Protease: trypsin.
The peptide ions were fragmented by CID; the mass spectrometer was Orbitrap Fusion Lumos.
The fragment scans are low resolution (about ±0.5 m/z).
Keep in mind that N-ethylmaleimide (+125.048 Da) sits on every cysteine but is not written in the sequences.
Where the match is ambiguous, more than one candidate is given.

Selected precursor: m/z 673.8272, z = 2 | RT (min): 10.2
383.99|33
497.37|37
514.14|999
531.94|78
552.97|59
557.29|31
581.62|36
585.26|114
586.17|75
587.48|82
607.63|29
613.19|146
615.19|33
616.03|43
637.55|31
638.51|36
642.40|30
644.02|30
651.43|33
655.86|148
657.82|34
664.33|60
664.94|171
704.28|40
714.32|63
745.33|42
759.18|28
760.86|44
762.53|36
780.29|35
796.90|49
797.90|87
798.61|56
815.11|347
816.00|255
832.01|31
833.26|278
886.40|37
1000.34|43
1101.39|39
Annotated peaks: y4 514.14, y5 613.19, y6 714.32, y7 815.11, y8 886.40, y9 1000.34, y10 1101.39, b5 531.94, b8 833.26, b6-H2O 615.19, b6-NH3 616.03, precursor-H2O 2+ 664.94
Interpretation: MNTNATTVPNQR
How sure: 99%
Mods: none
Calculated monoisotopic mass: 1345.6408 Da
Precursor error: -0.7 ppm
Matched intensity: 59%
Backbone bonds with an ion: 7 of 11
Neutral mass: 1345.640 Da